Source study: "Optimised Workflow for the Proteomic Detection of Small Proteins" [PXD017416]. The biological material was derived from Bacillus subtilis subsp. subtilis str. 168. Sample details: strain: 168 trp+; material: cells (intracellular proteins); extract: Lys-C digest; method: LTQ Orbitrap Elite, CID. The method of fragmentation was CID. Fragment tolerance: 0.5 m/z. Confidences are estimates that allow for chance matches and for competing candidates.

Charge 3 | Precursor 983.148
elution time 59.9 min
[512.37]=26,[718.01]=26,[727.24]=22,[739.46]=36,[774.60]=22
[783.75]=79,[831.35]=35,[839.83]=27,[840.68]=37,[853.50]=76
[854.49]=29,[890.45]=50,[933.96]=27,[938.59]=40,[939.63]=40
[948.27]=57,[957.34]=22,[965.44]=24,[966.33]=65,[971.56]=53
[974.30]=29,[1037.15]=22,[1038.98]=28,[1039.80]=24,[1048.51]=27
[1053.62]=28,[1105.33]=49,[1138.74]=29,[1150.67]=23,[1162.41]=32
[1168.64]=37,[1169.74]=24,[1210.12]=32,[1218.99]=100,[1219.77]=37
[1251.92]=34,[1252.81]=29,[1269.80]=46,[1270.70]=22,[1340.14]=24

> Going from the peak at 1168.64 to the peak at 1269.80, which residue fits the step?
The difference is 101.16, which corresponds to threonine (T), residue mass 101.05.

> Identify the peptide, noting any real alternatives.
  THESDTGSPEVQIAILTDSINNLNEHL	99%

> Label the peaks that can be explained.
512.37 -> y4+ | 739.46 -> y6+ | 853.50 -> y7+ | 1053.62 -> y9+ | 1168.64 -> y10+ | 1269.80 -> y11+ | 840.68 -> y15++ | 727.24 -> b14++ | 890.45 -> b17++ | 948.27 -> b18++ | 1048.51 -> b20++ | 1105.33 -> b21++ | 1162.41 -> b22++ | 1218.99 -> b23++ | 1340.14 -> b25++ | 1150.67 -> y10-H2O+ | 718.01 -> b14-H2O++ | 774.60 -> b15-H2O++ | 783.75 -> b15++ or y14++ | 854.49 -> y7+ isotope | 1169.74 -> y10+ isotope | 1270.70 -> y11+ isotope

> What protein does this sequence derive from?
Small ribosomal subunit protein uS15 (rpsO, P21473), residues 17 to 43.